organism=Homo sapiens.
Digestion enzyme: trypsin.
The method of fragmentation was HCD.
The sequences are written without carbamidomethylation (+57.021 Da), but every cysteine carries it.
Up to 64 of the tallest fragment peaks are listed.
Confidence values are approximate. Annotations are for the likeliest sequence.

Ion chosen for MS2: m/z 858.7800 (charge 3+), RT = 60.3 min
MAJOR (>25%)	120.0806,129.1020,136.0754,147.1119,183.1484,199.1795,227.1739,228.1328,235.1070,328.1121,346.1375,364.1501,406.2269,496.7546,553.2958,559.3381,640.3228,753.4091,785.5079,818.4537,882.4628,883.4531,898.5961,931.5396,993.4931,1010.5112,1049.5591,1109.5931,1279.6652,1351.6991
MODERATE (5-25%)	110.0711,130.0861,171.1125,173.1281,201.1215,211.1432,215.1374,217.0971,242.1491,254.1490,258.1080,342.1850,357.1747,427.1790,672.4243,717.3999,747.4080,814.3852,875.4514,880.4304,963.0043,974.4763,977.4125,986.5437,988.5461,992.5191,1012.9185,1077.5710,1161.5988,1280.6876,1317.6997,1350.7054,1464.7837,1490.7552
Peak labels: 147.1119 = y1, 406.2269 = y4, 553.2958 = y5, 640.3228 = y6, 753.4091 = y7, 882.4628 = y8, 1010.5112 = y9, 1109.5931 = y10, 1279.6652 = y12, 1350.7054 = y13, 963.0043 = y18²⁺, 235.1070 = b2, 364.1501 = b3, 1351.6991 = b13, 1464.7837 = b14, 129.1020 = y1-H2O, 130.0861 = y1-NH3, 992.5191 = y9-H2O, 993.4931 = y9-NH3, 496.7546 = y9-H2O²⁺, 1161.5988 = y22-NH3²⁺, 217.0971 = b2-H2O, 346.1375 = b3-H2O, 171.1125 = int. LG, 173.1281 = int. IS-CO, 201.1215 = int. IS, 215.1374 = int. LT, 228.1328 = int. VQ, 242.1491 = int. AGL, 258.1080 = int. QE, 357.1747 = int. VQE, 120.0806 = F immonium
Suggested sequence: FSELTAEKLGFAGLVQEISFGTTK via the M+1 peak
Probability correct: 90%
Mods: none; Molecular formula: C118H185N27O37; Monoisotopic mass: 2572.3425 Da; Explained intensity: 60%; Backbone bonds with an ion: 14 of 23; Protein match: T-complex protein 1 subunit epsilon (CCT5, P48643); Location: 345-368; Taxon: Homo sapiens; Order taken from the database: F1-S2, L4-A6, E7-F11, G21-T23